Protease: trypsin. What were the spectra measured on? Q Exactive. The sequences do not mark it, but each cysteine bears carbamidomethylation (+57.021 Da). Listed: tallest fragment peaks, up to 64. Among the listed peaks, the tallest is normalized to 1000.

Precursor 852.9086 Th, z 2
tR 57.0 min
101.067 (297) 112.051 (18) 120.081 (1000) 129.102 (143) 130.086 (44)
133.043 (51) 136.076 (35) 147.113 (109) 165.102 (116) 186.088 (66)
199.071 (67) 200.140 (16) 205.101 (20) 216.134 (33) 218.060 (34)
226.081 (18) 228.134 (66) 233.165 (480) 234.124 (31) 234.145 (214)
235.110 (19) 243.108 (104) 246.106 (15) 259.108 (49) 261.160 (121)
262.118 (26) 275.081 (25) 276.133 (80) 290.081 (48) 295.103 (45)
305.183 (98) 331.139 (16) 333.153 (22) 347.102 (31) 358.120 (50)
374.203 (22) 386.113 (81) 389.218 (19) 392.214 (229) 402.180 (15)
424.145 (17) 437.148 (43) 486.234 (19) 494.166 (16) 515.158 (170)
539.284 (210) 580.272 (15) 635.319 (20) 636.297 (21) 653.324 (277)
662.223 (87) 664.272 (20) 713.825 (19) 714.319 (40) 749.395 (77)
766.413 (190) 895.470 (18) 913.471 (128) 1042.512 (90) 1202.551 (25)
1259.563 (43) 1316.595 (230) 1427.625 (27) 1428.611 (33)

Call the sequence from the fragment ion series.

The neutral mass is 1703.803 Da for the 2+ precursor at m/z 852.9086.

y series | from C-terminus | start H2O + H+ (19.018):
y1 147.113: +128.095 = K
y2 234.145: +87.032 = S
y3 305.183: +71.038 = A
y4 392.214: +87.031 = S
y5 539.284: +147.070 = F
y6 653.324: +114.040 = N
y7 766.413: +113.089 = L/I
y8 913.471: +147.058 = F
y9 1042.512: +129.041 = E
y10 1202.551: +160.039 = C(+57.02)
y11 1259.563: +57.012 = G
y12 1316.595: +57.032 = G
Intact peptide (MH+) less the final y ion: 388.21 = a gap of unknown composition

b ladder, read from the N-terminal end, beginning with a proton (1.007):
b2 261.160: +260.153 = possibly F + L/I (order not shown)
b3 389.218: +128.058 = Q

Sequence with mass gaps: [gap 260.153]QGGCEFLNFSASK. L is written for L/I.

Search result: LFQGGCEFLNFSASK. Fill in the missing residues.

LF accounts for the 260.153 gap (calc. 260.152).
The peptide's calculated mass is 1703.798 Da.

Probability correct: 99%
Matched peaks: imm. F (120.081), a2 (233.165), y6 (653.324), y12 (1316.595), y4 (392.214), y2 (234.145), y5 (539.284), y7 (766.413), y1-18 (129.102), y8 (913.471), b2 (261.160), y1 (147.113), internal-QGG (243.108), y3 (305.183), y9 (1042.512), internal-FQ (276.133), internal-LN (228.134), internal-QG (186.088), imm. C(cam) (133.043), internal-CE (290.081), y1-17 (130.086), internal-CEF (437.148), y11 (1259.563), y13-17^2+ (714.319), internal-GC (218.060), y2-18 (216.134), internal-GCE (347.102), internal-NF-28 (234.124), y13-17 (1427.625), internal-NF (262.118), y10 (1202.551), internal-GGC (275.081), y4-18 (374.203), internal-FQG (333.153), y6-17 (636.297), y6-18 (635.319), internal-FS (235.110), y13-18^2+ (713.825), b5-17 (486.234), b3 (389.218), y8-18 (895.470), internal-LN-28 (200.140), internal-SAS (246.106)